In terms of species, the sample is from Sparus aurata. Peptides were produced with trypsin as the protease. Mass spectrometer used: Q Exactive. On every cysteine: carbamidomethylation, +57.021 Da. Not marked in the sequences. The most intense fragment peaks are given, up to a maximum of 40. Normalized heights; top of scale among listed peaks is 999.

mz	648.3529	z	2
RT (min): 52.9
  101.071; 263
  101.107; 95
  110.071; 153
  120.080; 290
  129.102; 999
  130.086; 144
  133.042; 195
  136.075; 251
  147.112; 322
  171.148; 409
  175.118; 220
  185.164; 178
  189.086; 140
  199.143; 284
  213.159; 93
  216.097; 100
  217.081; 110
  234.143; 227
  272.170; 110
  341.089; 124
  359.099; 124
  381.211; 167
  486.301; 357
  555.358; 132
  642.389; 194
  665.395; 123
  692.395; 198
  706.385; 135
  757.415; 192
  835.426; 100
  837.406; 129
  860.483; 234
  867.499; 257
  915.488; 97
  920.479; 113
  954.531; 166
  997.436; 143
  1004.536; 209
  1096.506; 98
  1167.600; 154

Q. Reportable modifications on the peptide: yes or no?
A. None.

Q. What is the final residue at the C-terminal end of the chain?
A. K, lysine.

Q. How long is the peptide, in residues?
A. 12 residues.

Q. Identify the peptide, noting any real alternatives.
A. KYGSPAPTIFSK, 0.99

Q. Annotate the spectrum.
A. 147.112 [y1+ +K]; 234.143 [y2+ +S]; 381.211 [y3+ +F]; 692.395 [y6+ +PTI]; 860.483 [y8+ +PA]; 1004.536 [y10+ +GS]; 1167.600 [y11+ +Y]; 915.488 [b9+]; 129.102 [y1-H2O+]; 130.086 [y1-NH3+]; 101.107 [a1+]; 120.080 [imm F]; 136.075 [imm Y]

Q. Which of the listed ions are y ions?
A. y1, y2, y3, y6, y8, y10 and y11.

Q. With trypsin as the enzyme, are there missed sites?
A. Missed cleavage count: 1; located after K1.